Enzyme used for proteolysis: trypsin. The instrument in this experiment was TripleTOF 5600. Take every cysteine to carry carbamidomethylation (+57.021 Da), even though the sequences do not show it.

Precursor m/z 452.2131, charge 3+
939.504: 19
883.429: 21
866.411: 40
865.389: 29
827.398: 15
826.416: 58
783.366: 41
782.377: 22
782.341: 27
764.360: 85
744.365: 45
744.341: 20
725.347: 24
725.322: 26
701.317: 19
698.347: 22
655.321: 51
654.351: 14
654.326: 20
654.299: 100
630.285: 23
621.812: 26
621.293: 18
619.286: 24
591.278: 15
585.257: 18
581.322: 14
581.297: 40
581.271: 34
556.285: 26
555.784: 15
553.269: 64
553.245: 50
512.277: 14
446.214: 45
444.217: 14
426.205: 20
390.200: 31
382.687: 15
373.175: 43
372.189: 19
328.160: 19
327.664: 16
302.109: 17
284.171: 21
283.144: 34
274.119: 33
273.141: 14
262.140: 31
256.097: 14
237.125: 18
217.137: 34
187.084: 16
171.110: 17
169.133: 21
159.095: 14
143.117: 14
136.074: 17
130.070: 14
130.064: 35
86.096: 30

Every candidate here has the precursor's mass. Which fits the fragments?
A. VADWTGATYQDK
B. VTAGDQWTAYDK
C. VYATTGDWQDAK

A fits best. Ion matches (b and y): 11 for A, 3 for B and 0 for C.

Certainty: almost certain, 99%
Identified fragments:
mz,ion
262.140,y2+
390.200,y3+
553.269,y4+
654.299,y5+
327.664,y5++
725.347,y6+
782.377,y7+
883.429,y8+
171.110,b2+
630.285,b6+
701.317,b7+
372.189,y3-H2O+
373.175,y3-NH3+
764.360,y7-H2O+
382.687,y7-H2O++
865.389,y8-H2O+
619.286,y11-H2O++
143.117,a2+
446.214,parent-H2O+++
136.074,imm(Y)
159.095,imm(W)